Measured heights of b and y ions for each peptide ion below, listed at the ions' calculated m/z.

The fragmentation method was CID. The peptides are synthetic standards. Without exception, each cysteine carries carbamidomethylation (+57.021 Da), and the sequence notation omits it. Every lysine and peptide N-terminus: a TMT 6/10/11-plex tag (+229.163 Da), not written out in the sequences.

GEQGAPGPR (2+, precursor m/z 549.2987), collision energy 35
175.119	3	y1
213.627	1	y4²⁺
272.172	3	y2
287.192	4	b1
329.193	1	y3
416.234	33	b2
426.246	26	y4
497.283	5	y5
544.293	6	b3
554.305	4	y6
601.314	17	b4
672.351	100	b5
682.363	35	y7
769.404	4	b6
811.406	6	y8
826.426	16	b7
923.478	6	b8

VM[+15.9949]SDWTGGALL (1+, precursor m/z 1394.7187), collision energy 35
476.274	2	b2
563.306	2	b3
678.333	38	b4
717.393	1	y7
864.412	17	b5
965.460	23	b6
1022.481	10	b7
1066.487	2	y10
1079.503	20	b8
1150.540	77	b9
1263.624	100	b10

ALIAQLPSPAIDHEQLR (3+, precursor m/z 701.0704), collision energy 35
301.207	1	b1
341.685	3	y5²⁺
399.199	1	y6²⁺
414.291	6	b2
416.262	3	y3
455.741	3	y7²⁺
491.259	1	y8²⁺
527.375	20	b3
539.786	57	y9²⁺
545.304	5	y4
583.302	4	y10²⁺
598.413	13	b4
631.828	100	y11²⁺
682.363	11	y5
688.370	8	y12²⁺
726.471	58	b5
778.954	2	b13²⁺
787.918	1	y14²⁺
797.390	15	y6
839.555	71	b6
843.475	3	b14²⁺
844.460	3	y15²⁺
901.002	1	y16²⁺
907.504	2	b15²⁺
910.474	7	y7
936.608	1	b7
964.046	6	b16²⁺
981.511	3	y8
1023.640	10	b8
1078.564	19	y9
1165.596	7	y10
1262.649	30	y11
1419.841	1	b12

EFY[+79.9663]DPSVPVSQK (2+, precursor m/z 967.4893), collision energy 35
359.213	7	b1
376.276	6	y1
504.334	3	y2
506.281	4	b2
591.366	11	y3
690.435	2	y4
749.311	5	b3
787.488	68	y5
788.387	33	y11²⁺
864.338	100	b4
886.556	6	y6
1048.423	1	b6
1070.641	87	y8
1147.491	15	b7
1185.668	3	y9
1343.612	5	b9
1428.697	1	y10
1558.703	2	b11
1575.766	4	y11